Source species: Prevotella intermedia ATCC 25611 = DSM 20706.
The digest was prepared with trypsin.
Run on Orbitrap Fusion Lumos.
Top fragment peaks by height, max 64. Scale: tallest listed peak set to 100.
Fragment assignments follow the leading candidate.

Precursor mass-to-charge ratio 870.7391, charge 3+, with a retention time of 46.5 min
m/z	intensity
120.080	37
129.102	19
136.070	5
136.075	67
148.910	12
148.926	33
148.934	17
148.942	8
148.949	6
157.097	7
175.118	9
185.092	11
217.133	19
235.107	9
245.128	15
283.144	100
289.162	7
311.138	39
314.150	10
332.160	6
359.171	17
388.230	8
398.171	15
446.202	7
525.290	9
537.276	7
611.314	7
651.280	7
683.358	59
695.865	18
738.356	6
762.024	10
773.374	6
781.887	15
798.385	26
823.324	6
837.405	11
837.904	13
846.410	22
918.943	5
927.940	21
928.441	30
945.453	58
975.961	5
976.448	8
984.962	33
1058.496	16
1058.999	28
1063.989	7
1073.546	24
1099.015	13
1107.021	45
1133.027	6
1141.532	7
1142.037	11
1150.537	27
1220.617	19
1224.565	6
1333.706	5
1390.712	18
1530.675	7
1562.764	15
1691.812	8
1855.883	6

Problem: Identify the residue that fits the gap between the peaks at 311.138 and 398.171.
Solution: The interval measures 87.033 and matches serine (S), residue mass 87.032.

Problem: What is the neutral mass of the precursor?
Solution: Using (m/z − 1.00728) × 3, the mass is 2609.195 Da.

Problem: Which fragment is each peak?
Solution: y1 = 175.118 | y2 = 289.162 | y3 = 388.230 | y4 = 525.290 | y6 = 683.358 | y7 = 798.385 | y8 = 945.453 | y9 = 1073.546 | y9²⁺ = 537.276 | y10 = 1220.617 | y11 = 1333.706 | y12 = 1390.712 | y12²⁺ = 695.865 | y14 = 1562.764 | y14²⁺ = 781.887 | y15 = 1691.812 | y15²⁺ = 846.410 | y16²⁺ = 927.940 | y17²⁺ = 984.962 | y18²⁺ = 1058.496 | y19²⁺ = 1107.021 | y19³⁺ = 738.356 | y20²⁺ = 1150.537 | b2 = 311.138 | b3 = 398.171 | y14-NH3²⁺ = 773.374 | y15-H2O²⁺ = 837.405 | y16-H2O²⁺ = 918.943 | y17-H2O²⁺ = 975.961 | y17-NH3²⁺ = 976.448 | y20-H2O²⁺ = 1141.532 | a2 = 283.144 | int SP-CO = 157.097 | int SP = 185.092 | int PF-CO = 217.133 | int FS = 235.107 | int PF = 245.128 | int FSP-H2O = 314.150 | int FSP = 332.160 | int PFN = 359.171 | int SPFN = 446.202 | int PFNYE = 651.280 | imm(F) = 120.080 | imm(Y) = 136.075 | y15-H2O²⁺+i = 837.904 | y16²⁺+i = 928.441 | y18²⁺+i = 1058.999 | y20-H2O²⁺+i = 1142.037

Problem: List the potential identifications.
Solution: YFSPFNYEGDGLFKFDGTHVNR
Probability: 99%